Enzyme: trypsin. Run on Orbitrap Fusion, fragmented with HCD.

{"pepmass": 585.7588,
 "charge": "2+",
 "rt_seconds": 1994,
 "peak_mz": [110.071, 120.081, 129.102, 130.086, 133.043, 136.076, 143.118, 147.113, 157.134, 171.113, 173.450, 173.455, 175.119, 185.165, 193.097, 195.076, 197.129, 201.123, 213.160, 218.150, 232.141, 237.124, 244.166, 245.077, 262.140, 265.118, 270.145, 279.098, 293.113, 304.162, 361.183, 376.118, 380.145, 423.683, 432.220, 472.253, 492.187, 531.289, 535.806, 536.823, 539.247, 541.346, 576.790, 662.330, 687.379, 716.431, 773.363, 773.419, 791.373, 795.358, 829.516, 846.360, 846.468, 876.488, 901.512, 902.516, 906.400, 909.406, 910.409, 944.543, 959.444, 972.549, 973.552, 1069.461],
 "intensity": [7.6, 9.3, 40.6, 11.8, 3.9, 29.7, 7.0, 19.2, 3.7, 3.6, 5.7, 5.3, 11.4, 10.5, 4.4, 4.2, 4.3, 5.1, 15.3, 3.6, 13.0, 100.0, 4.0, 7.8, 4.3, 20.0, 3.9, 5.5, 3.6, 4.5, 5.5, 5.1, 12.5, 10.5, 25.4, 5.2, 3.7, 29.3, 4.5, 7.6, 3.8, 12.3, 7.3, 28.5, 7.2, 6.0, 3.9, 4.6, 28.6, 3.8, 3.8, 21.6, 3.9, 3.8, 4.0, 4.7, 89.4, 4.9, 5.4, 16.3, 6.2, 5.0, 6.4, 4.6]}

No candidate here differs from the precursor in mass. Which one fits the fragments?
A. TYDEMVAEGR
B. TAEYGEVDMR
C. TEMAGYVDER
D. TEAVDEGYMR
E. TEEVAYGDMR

A; TYDEMVAEGR.

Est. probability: 99%
What each peak is: 136.076 is Imm-Y; 143.118 is int(VA-CO); 171.113 is int(VA); 175.119 is y1; 232.141 is y2; 237.124 is a2; 245.077 is int(DE); 265.118 is b2; 279.098 is int(YD); 361.183 is y3; 376.118 is int(DEM); 380.145 is b3; 432.220 is y4; 531.289 is y5; 662.330 is y6; 773.363 is y7-H2O; 791.373 is y7; 906.400 is y8; 1069.461 is y9